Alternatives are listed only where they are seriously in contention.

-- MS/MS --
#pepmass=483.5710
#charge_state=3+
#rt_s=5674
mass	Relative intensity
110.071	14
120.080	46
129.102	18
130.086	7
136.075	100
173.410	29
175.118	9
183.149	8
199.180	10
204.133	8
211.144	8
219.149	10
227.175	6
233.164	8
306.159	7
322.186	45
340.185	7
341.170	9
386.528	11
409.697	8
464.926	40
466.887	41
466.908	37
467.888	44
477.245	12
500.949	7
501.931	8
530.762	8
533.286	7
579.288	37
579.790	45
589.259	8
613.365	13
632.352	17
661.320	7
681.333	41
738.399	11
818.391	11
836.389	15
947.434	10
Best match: AGYPLEHPFDFR (near certain)
Modified residues: none
Theoretical neutral mass: 1447.6884 Da
Precursor mass error: +1.9 ppm
Explained intensity: 54%
Bond coverage: 7 of 11
Source protein: Sphingosine-1-phosphate lyase 1 (SGPL1, O95470)
Taxon: Homo sapiens
Observed mass: 1447.691 Da
Order not fixed by the main ion series: A1-Y3, P8-D10
Explained peaks:
y1	175.12
y2	322.19
y5	681.33
y5++	341.17
y6	818.39
y6++	409.70
y7	947.43
y8++	530.76
y9++	579.29
y9+++	386.53
internal PL-CO	183.15
internal PL	211.14
internal PLE	340.19
internal PLEH	477.25
imm H	110.07
imm F	120.08
imm Y	136.08
y9++ isotope	579.79

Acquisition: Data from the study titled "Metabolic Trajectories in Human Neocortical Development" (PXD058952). The sample comes from Homo sapiens. The peptides come from proteins digested with trypsin. Instrument: Orbitrap Fusion (fragmentation by HCD).